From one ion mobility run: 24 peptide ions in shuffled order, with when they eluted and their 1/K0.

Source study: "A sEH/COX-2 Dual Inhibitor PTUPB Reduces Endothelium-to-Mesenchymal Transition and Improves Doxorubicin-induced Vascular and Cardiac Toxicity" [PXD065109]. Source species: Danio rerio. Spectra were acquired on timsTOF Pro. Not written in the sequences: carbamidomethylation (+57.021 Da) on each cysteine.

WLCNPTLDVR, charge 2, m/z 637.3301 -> 1/K0 0.905, RT 62.0 min
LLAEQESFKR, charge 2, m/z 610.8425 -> 1/K0 0.919, RT 26.6 min
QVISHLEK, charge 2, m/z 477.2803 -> 1/K0 0.820, RT 21.8 min
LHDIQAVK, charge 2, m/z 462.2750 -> 1/K0 0.787, RT 22.1 min
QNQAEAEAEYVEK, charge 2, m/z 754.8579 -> 1/K0 0.982, RT 26.0 min
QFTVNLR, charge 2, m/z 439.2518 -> 1/K0 0.793, RT 34.3 min
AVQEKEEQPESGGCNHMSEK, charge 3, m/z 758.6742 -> 1/K0 0.879, RT 18.9 min
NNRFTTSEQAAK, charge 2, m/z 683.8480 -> 1/K0 0.959, RT 19.4 min
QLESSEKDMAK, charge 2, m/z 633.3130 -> 1/K0 0.937, RT 19.2 min
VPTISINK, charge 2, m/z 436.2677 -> 1/K0 0.748, RT 30.5 min
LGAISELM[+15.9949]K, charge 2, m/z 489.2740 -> 1/K0 0.782, RT 31.8 min
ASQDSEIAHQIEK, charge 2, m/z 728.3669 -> 1/K0 1.020, RT 24.6 min
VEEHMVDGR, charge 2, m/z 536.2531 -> 1/K0 0.827, RT 19.8 min
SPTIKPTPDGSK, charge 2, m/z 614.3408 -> 1/K0 0.873, RT 20.6 min
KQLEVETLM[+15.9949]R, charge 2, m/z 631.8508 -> 1/K0 0.900, RT 27.4 min
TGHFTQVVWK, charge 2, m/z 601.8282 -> 1/K0 0.874, RT 33.2 min
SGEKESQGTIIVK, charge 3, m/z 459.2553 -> 1/K0 0.710, RT 23.4 min
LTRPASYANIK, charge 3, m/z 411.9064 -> 1/K0 0.777, RT 25.8 min
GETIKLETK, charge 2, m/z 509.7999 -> 1/K0 0.824, RT 24.0 min
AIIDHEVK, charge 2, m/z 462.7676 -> 1/K0 0.808, RT 22.3 min
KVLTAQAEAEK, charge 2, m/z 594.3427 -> 1/K0 0.915, RT 20.1 min
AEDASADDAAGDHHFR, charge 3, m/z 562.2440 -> 1/K0 0.780, RT 20.6 min
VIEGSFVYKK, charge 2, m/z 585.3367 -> 1/K0 0.899, RT 28.6 min
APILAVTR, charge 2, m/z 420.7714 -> 1/K0 0.760, RT 31.7 min